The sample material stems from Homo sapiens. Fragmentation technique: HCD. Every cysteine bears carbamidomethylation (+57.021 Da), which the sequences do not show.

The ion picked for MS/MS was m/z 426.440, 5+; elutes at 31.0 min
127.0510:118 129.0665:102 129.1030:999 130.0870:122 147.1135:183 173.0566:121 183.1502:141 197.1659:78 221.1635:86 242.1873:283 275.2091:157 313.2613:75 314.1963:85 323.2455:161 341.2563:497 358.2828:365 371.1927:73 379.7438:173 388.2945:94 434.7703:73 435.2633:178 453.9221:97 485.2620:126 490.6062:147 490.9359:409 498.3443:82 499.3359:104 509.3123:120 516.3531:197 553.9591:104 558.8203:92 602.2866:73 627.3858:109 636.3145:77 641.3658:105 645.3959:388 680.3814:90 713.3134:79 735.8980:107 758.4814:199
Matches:
* KLVQGDQDKTEQLEQLKK, 0.99
Modified residues: none
Elemental formula: C91H158N26O32
Share of listed intensity explained: 72%
Organism: Homo sapiens
Order not shown by the fragments: K1-L2, G5-D6, D8-K9, T10-Q12
Assigned peaks:
127.0510 118 none
129.0665 102 none
129.1030 999 y1-18
130.0870 122 y1-17
147.1135 183 y1
173.0566 121 internal GD
183.1502 141 none
197.1659 78 none
221.1635 86 none
242.1873 283 b2
275.2091 157 y2
313.2613 75 a3
314.1963 85 y5-18^2+
323.2455 161 b3-18
341.2563 497 b3
358.2828 365 none
371.1927 73 internal EQL
379.7438 173 y6^2+
388.2945 94 y3
434.7703 73 y7-18^2+
435.2633 178 y7-17^2+
453.9221 97 y11^3+
485.2620 126 none
490.6062 147 none
490.9359 409 none
498.3443 82 y4-18
499.3359 104 none
509.3123 120 b5-17
516.3531 197 y4
553.9591 104 y14^3+
558.8203 92 y9^2+
602.2866 73 none
627.3858 109 y5-18
636.3145 77 none
641.3658 105 b6
645.3959 388 y5
680.3814 90 y11^2+
713.3134 79 none
735.8980 107 y12-17^2+
758.4814 199 y6